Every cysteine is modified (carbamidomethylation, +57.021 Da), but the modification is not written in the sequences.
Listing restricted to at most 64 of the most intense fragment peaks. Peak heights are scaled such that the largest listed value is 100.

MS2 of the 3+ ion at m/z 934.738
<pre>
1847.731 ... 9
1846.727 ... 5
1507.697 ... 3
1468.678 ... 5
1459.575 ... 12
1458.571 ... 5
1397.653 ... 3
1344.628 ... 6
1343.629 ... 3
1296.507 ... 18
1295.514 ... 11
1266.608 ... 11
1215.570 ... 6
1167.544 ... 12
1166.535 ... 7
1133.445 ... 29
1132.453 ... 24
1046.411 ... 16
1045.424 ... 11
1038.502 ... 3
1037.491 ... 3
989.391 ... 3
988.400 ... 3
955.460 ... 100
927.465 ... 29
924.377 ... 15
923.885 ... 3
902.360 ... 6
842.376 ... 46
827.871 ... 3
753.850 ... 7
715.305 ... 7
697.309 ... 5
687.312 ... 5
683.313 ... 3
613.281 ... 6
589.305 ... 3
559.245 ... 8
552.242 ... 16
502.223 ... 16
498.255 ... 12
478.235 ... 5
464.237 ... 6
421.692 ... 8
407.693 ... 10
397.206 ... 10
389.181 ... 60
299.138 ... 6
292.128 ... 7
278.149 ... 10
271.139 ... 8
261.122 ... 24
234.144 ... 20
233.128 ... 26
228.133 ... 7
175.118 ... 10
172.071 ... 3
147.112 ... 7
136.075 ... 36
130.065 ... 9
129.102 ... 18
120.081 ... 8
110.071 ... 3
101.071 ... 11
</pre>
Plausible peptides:
1. TREDGPWIPYQYYSGSCEN[Deamidated]TYSK 99%
Elemental formula: C124H172N30O43S
Calculated mass: 2801.1915 Da
Organism: Homo sapiens
Fragment matches: imm(Q) = 101.071 | y1-H2O = 129.102 | imm(Y) = 136.075 | y1 = 147.112 | internal-PY-CO = 233.128 | y2 = 234.144 | internal-PY = 261.122 | internal-YQ = 292.128 | internal-PYQ = 389.181 | y3 = 397.206 | b7(2+) = 421.692 | b8(2+) = 478.235 | y4 = 498.255 | b4 = 502.223 | internal-PYQY = 552.242 | b5 = 559.245 | y5 = 613.281 | internal-PYQYY = 715.305 | b12(2+) = 753.850 | b7 = 842.376 | y7 = 902.360 | y15(2+) = 924.377 | a8 = 927.465 | b8 = 955.460 | y8 = 989.391 | y9 = 1046.411 | y10 = 1133.445 | b10 = 1215.570 | y11 = 1296.507 | b11 = 1343.629 | y12 = 1459.575 | y15 = 1847.731

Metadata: Organism(s): Homo sapiens. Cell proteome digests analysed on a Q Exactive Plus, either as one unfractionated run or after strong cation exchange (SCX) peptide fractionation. Sample conditions: method: strong cation exchange fractionation; extract: strong cation exchange peptide fraction; fraction: SCX fraction 5. Digestion: trypsin. Ions fragmented via HCD.